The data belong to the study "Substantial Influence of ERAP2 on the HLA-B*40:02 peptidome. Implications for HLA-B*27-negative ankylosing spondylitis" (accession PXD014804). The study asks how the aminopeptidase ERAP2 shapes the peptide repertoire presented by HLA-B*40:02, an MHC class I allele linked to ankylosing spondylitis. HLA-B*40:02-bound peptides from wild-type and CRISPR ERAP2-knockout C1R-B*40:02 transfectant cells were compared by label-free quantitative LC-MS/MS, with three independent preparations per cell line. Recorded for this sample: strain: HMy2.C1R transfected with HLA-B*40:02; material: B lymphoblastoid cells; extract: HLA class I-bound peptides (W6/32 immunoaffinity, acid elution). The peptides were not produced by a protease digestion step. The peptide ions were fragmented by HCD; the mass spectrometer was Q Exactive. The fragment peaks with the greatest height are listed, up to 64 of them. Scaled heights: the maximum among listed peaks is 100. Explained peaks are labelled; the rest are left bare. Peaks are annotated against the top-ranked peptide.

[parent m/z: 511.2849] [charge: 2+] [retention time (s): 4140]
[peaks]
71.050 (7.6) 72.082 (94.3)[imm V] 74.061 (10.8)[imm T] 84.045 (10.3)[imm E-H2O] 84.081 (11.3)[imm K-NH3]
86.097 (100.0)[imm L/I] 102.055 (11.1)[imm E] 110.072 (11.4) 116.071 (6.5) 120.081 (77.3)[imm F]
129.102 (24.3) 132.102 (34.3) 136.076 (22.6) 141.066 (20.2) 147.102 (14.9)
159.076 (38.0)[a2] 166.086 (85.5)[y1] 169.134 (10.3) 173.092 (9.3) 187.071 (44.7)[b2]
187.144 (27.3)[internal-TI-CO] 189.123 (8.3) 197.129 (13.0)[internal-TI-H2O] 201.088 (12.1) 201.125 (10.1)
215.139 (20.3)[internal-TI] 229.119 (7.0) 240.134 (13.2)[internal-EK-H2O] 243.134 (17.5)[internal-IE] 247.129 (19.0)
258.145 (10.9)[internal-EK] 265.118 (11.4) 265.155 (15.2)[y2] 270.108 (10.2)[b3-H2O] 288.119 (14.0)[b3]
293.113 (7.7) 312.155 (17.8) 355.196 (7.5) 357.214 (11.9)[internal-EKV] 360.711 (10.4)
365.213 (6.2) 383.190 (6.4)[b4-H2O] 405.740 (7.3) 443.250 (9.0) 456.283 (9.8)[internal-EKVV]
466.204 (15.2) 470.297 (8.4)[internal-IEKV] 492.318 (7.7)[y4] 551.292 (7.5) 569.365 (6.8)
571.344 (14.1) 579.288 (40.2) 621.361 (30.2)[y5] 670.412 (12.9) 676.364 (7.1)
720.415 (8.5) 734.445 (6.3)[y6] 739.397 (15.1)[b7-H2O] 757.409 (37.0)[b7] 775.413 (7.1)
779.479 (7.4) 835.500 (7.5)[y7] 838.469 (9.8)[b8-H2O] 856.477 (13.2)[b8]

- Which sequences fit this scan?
  GETIEKVVF
Assignment confidence: 0.90
Alternative assignments: -

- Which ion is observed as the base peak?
  The identity of the m/z 86.097 peak is imm L/I: the immonium ion of leucine or isoleucine.